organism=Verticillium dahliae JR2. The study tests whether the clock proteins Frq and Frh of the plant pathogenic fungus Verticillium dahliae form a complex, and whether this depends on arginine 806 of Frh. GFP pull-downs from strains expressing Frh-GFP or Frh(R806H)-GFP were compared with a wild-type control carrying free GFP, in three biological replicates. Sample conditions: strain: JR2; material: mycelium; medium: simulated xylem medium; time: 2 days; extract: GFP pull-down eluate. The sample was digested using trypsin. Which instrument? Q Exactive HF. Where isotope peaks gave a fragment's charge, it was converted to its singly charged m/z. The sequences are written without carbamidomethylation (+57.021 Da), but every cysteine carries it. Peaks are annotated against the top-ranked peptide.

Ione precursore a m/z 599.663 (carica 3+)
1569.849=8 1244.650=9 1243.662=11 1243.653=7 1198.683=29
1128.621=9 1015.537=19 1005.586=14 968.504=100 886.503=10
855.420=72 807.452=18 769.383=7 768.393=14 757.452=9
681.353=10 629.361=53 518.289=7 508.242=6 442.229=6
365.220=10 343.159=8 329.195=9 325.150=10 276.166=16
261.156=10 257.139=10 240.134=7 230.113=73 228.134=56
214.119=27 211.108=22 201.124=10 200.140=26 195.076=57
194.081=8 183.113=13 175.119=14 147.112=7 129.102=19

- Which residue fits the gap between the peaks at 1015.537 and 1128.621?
  Measured gap 113.084 versus residue mass 113.084: a match to leucine or isoleucine (L/I).

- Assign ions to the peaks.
  y1-H2O 129.102
y1 147.112
a2 200.140
b2-NH3 211.108
b2 228.134
y2 261.156
internal-NID 343.159
internal-VNID 442.229
y6 629.361
y7 757.452
y8 886.503
y9 1015.537
y10 1128.621
y11 1243.653
y11 13C 1244.650
y14 1569.849

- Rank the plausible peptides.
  {"VQVNIDLEEKPGTINK": "confident"}

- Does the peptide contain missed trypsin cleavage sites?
  Missed sites: 0.

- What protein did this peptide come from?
  Glycine cleavage system H protein (BJF96_g6747, A0A444RTN4), residues 117 to 132.

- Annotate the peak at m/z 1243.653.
  m/z 1243.653 = y11; the last 11 residues (DLEEKPGTINK), charge 1+.

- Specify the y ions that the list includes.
  y1, y2, y6, y7, y8, y9, y10, y11 and y14.